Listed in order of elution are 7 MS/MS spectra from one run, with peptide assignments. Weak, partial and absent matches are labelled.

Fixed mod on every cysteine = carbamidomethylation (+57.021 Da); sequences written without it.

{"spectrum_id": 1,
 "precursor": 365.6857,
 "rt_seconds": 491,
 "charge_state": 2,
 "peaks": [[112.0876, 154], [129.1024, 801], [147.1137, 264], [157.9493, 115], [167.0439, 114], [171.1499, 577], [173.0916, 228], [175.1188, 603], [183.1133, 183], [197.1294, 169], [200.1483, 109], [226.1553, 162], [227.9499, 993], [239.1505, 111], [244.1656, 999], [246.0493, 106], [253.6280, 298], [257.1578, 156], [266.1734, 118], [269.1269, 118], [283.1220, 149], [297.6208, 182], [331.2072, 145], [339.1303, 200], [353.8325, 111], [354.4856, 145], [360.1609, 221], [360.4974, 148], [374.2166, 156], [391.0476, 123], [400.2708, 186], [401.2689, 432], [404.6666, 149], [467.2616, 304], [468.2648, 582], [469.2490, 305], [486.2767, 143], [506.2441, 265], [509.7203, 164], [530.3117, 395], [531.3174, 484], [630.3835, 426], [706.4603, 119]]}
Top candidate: unknown

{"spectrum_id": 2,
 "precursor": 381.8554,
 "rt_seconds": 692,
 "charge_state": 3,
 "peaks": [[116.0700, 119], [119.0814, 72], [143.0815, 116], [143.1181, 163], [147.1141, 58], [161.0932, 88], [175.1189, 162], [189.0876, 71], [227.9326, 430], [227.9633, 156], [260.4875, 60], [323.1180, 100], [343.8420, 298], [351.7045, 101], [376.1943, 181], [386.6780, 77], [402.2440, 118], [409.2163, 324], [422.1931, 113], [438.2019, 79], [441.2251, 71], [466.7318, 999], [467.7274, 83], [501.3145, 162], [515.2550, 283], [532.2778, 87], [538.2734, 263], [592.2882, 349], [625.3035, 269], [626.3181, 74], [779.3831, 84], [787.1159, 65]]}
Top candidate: GGPDDRGIGGSR
Match probability: 98%
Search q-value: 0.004
Fragment ions: 175.1189 -> y1, 343.8420 -> y10^3+, 351.7045 -> y7^2+, 376.1943 -> y4, 409.2163 -> y8^2+, 466.7318 -> y9^2+, 515.2550 -> y10^2+

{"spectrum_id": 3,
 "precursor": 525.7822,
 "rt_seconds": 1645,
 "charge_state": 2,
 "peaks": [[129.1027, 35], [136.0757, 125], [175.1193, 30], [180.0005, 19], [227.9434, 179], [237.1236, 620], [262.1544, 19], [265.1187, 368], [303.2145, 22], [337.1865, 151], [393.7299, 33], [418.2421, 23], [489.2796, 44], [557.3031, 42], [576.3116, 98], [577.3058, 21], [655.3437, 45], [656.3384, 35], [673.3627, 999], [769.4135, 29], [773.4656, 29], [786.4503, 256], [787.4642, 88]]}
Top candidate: YTLPSAVGSR
Match probability: 95%
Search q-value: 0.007
Protein match: Biliverdin reductase A (GW7_05246, G5AV43)
Protein positions: 245-254
Fragment ions: 136.0757 -> imm(Y), 175.1193 -> y1, 237.1236 -> a2, 262.1544 -> y2, 265.1187 -> b2, 337.1865 -> y7^2+, 393.7299 -> y8^2+, 418.2421 -> y4, 489.2796 -> y5, 576.3116 -> y6, 656.3384 -> y7-NH3, 673.3627 -> y7, 786.4503 -> y8

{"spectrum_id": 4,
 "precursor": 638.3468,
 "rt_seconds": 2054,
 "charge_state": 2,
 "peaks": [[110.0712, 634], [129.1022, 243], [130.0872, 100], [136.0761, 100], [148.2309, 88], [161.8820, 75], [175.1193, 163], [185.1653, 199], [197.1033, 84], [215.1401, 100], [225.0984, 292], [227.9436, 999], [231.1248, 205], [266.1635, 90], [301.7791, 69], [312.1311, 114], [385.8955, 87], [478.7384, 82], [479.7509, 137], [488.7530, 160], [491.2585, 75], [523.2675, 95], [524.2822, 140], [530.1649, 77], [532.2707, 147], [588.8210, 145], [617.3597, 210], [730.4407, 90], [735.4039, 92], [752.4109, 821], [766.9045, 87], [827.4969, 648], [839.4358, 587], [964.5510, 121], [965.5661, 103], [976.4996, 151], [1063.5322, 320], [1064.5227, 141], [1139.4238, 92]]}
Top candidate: VLSHSPFIGYR
Match probability: 98%
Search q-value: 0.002
Protein match: long-chain-fatty-acid--CoA ligase (Slc27a5, G5B3G7)
Protein positions: 499-509
Fragment ions: 110.0712 -> imm(H), 136.0761 -> imm(Y), 175.1193 -> y1, 185.1653 -> a2, 197.1033 -> int(SH-CO), 225.0984 -> int(SH), 312.1311 -> int(SHS), 479.7509 -> y8-H2O^2+, 488.7530 -> y8^2+, 491.2585 -> y4-NH3, 523.2675 -> y9-H2O^2+, 524.2822 -> b5, 532.2707 -> y9^2+, 752.4109 -> y6, 839.4358 -> y7, 976.4996 -> y8, 1063.5322 -> y9
Probably mixed in: KHLEINPDHPIVETLR/3 at m/z 637.69, with 266.1635 -> b2, 617.3597 -> y5, 730.4407 -> y6, 827.4969 -> y7, 964.5510 -> y8

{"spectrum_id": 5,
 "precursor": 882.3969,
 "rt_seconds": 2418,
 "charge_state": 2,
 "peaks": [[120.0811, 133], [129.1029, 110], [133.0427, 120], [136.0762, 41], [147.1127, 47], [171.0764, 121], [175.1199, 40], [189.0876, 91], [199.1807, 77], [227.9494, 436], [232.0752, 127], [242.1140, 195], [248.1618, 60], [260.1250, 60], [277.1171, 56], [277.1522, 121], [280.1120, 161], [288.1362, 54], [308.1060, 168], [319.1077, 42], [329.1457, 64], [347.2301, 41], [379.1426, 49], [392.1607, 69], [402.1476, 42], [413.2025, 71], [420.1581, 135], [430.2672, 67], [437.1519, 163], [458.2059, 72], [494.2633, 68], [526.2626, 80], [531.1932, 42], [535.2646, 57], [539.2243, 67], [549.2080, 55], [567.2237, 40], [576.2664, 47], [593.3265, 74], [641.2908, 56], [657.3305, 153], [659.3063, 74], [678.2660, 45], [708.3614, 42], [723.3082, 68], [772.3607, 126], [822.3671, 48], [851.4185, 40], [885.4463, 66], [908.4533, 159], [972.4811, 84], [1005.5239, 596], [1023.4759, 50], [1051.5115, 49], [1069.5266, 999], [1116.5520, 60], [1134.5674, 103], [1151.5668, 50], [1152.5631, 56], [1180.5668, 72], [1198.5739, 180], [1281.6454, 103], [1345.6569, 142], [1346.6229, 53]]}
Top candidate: unknown

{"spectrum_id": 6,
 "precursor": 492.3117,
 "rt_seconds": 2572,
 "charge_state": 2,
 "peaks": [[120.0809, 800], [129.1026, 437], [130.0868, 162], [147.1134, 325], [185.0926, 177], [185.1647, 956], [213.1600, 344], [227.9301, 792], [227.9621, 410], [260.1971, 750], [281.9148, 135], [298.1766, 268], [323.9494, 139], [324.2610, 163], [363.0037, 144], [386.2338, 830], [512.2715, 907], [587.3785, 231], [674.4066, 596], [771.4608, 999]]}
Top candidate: LVPSLVDIK
Match probability: 95%
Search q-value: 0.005
Fragment ions: 129.1026 -> y1-H2O, 130.0868 -> y1-NH3, 147.1134 -> y1, 185.0926 -> int(PS), 185.1647 -> a2, 213.1600 -> b2, 260.1971 -> y2, 298.1766 -> int(PSL), 386.2338 -> y7^2+, 512.2715 -> int(PSLVD), 587.3785 -> y5, 674.4066 -> y6, 771.4608 -> y7

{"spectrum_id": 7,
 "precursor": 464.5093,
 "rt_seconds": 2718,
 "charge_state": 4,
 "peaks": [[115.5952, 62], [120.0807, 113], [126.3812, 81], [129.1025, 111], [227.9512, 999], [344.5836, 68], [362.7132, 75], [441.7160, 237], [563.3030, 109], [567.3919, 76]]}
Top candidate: KSGGLGHMNIALLSDLTK
Match probability: 60%
Fragment ions: 129.1025 -> y1-H2O, 441.7160 -> b9^2+, 563.3030 -> y5

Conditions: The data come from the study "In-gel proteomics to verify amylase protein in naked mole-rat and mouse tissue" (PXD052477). Species in the dataset: Mus musculus and Heterocephalus glaber. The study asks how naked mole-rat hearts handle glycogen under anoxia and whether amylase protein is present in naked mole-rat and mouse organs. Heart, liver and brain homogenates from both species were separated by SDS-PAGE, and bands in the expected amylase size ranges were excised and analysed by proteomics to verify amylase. Tissue homogenized in RIPA, SDS-PAGE, gel bands (22-65 kDa) excised, reduced, alkylated, trypsin digested, StageTip cleanup; nanoLC C18 on Orbitrap Exploris 480 with FAIMS (-40/-60 V), DDA top 12. Recorded for this sample: extract: in-gel tryptic digest. The digesting enzyme was trypsin. Which instrument and fragmentation? Orbitrap Exploris 480 and HCD.